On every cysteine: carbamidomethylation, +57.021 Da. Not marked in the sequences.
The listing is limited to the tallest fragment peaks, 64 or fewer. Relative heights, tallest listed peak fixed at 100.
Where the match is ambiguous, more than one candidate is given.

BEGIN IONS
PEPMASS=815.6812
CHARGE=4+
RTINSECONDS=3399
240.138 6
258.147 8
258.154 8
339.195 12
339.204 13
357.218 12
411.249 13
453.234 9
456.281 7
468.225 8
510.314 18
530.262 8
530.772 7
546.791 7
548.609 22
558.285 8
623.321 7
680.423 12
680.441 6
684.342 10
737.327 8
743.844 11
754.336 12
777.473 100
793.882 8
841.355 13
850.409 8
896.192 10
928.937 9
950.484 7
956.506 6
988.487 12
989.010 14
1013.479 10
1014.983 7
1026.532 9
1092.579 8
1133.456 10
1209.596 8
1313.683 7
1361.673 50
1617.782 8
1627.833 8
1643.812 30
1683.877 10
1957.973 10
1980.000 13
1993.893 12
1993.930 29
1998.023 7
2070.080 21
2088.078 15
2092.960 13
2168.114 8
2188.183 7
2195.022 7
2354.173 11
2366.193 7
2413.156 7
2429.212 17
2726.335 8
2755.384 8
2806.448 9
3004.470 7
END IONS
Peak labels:
411.25: y3 +VHR
510.31: y4 +V
680.42: y6 +GI
777.47: y7 +P
1092.58: y10 +GEE
546.79: y10^2
1998.02: b19
2168.11: b21 +AV
2354.17: b23 +GE
950.48: b28^3
623.32: y12-NH3^2
1980.00: b19-H2O
1026.53: b20-NH3^2
258.15: int SAV
Best hit: VITVEDHYKEGGLGEAVLSAVGEEPGIVVHR, 60% or other, 40%

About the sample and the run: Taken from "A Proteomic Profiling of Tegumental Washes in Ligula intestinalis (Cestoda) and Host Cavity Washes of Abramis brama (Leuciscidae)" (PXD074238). The study characterises the host–parasite interface between Ligula intestinalis plerocercoids and their fish host, the common bream. Proteomes of tegumental washes from the parasite surface and of body cavity washes from infected and uninfected bream were compared, with each sample run in duplicate. The sample: extract: PBS wash with protease inhibitors. Digest: trypsin. The data come from timsTOF Pro.